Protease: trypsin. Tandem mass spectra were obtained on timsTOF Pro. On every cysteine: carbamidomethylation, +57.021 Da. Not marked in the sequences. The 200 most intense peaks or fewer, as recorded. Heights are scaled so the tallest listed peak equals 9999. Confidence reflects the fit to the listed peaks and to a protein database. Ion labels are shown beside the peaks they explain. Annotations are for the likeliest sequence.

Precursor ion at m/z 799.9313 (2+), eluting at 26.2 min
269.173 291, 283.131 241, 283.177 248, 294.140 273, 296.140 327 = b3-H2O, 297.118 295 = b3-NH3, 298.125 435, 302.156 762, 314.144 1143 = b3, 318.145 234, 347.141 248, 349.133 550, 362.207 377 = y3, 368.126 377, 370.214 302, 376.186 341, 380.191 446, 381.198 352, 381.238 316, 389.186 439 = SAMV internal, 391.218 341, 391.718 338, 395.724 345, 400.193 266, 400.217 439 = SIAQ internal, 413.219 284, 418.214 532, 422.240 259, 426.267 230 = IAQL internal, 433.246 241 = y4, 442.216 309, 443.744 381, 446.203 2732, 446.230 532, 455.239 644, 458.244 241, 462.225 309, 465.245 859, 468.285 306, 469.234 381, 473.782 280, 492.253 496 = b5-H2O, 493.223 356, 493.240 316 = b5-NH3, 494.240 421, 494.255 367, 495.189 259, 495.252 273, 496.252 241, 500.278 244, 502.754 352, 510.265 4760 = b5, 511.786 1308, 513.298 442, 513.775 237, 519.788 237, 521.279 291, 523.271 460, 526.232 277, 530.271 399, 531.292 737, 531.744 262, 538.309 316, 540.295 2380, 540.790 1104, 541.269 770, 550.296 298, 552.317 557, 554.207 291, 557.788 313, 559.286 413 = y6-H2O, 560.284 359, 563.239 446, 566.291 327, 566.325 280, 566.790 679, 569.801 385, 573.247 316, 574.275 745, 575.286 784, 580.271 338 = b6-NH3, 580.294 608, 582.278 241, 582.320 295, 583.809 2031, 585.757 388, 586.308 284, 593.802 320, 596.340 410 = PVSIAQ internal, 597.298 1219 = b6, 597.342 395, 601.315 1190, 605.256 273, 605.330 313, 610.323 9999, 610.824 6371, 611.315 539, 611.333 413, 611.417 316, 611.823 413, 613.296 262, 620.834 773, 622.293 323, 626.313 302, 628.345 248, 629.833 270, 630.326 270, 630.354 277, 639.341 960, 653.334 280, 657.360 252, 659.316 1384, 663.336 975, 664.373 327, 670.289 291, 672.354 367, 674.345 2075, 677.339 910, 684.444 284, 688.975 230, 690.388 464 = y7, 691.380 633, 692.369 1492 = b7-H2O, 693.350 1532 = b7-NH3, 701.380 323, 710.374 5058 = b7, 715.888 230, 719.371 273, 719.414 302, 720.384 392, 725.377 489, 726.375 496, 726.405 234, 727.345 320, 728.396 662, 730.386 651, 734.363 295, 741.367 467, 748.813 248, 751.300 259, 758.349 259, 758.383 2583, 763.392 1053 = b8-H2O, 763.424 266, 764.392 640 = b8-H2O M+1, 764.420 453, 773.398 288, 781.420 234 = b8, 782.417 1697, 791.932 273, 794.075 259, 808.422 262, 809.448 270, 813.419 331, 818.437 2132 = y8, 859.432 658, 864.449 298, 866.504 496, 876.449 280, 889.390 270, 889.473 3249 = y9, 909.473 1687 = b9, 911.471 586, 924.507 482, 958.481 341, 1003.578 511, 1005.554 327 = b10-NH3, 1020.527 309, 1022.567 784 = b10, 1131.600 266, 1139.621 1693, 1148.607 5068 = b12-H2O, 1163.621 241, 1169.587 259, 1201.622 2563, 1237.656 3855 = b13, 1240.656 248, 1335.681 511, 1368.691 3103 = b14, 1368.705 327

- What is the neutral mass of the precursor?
  A neutral mass of 1597.848 Da follows from (m/z − 1.00728) × 2.

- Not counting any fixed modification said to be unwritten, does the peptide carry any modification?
  Modifications to report: none.

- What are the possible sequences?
  QANPVSIAQLGSAMVL, 0.99

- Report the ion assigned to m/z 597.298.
  That peak, m/z 597.298, is b6: the first 6 residues (QANPVS), charge 1+.